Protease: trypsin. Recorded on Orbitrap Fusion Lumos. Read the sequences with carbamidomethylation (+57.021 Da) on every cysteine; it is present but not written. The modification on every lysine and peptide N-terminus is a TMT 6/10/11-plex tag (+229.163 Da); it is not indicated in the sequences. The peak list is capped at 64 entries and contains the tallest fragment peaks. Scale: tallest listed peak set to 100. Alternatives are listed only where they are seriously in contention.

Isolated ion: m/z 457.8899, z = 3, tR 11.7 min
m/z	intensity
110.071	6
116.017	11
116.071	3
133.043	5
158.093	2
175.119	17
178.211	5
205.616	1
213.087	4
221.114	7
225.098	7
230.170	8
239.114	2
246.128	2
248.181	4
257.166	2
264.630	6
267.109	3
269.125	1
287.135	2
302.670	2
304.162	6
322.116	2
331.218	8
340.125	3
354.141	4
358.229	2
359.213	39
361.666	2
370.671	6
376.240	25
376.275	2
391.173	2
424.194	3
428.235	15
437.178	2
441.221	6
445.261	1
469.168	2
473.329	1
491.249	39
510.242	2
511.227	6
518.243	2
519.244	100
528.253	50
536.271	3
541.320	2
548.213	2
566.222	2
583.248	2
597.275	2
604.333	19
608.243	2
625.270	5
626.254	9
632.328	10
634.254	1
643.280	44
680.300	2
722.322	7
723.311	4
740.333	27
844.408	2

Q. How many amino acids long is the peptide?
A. Its length is 9 residues.

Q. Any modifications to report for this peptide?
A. Yes. On the peptide: deamidation on N5.

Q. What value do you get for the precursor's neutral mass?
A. 1370.648 Da, the result of (m/z minus 1.00728) times 3.

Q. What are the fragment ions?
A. 175.119 -> y1, 304.162 -> y2, 441.221 -> y3, 221.114 -> y3^2+, 528.253 -> y4, 264.630 -> y4^2+, 643.280 -> y5, 740.333 -> y6, 370.671 -> y6^2+, 359.213 -> b1, 519.244 -> b2, 632.328 -> b3, 844.408 -> b5, 158.093 -> y1-17, 287.135 -> y2-17, 424.194 -> y3-17, 510.242 -> y4-18, 511.227 -> y4-17, 625.270 -> y5-18, 626.254 -> y5-17, 722.322 -> y6-18, 723.311 -> y6-17, 361.666 -> y6-18^2+, 331.218 -> a1, 491.249 -> a2, 604.333 -> a3, 213.087 -> int PN[Deamidated], 225.098 -> int SH, 239.114 -> int HE-28, 267.109 -> int HE, 322.116 -> int N[Deamidated]SH-18, 340.125 -> int N[Deamidated]SH, 354.141 -> int SHE, 437.178 -> int PN[Deamidated]SH, 469.168 -> int N[Deamidated]SHE, 566.222 -> int PN[Deamidated]SHE, 110.071 -> imm. H, 133.043 -> imm. C(cam), 230.170 -> whole tag

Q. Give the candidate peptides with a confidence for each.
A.
- ECIPN[Deamidated]SHER 0.99

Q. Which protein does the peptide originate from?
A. Serotransferrin (TF, A0ABI7XZV6), residues 534 to 542.

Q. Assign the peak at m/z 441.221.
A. m/z 441.221 is y3: the last 3 residues (HER), charge 1+.